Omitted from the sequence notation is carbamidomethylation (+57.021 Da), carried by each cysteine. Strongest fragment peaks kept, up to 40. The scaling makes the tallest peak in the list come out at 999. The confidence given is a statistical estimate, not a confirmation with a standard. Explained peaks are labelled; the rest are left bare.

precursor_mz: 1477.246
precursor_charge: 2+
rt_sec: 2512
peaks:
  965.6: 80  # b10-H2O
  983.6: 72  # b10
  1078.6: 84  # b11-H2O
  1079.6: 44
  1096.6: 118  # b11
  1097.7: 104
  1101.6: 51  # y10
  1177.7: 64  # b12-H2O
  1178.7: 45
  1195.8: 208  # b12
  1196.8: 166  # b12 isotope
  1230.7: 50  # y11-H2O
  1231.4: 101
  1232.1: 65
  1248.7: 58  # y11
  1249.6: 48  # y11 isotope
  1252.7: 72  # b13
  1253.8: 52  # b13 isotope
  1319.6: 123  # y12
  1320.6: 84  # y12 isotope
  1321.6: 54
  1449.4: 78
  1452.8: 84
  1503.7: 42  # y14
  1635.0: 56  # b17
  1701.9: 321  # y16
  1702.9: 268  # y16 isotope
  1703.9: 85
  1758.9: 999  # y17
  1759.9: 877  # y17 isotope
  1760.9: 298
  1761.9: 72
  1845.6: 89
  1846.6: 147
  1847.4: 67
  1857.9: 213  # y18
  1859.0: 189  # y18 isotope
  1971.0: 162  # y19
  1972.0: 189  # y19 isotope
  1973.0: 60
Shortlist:
* EAGVEGLLDVLVGPTAIAFCEDDPVAPAK: fairly high, 90%
PTMs: only the fixed ones
Calculated mass: 2952.4790 Da
Cleavages seen: 8 of 28
Source protein: Large ribosomal subunit protein uL10 (rplJ, A0AAC9W2W3)
Organism: Eubacterium limosum
Observed mass: 2952.477 Da
Order not shown by the fragments: E1-V10, P14-T15, A16-I17, C20-K29

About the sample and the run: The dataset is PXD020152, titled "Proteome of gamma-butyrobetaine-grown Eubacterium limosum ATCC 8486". The sample was taken from Eubacterium limosum. Sample conditions: strain: ATCC 8486; genome: CP019962.1; material: cells; treatment: gamma-butyrobetaine as growth substrate; dose: 50 mM; medium: defined anaerobic low salt medium. Digest: trypsin. Mass spectrometer: Orbitrap Fusion. MS2 resolution: low (0.5 m/z tolerance).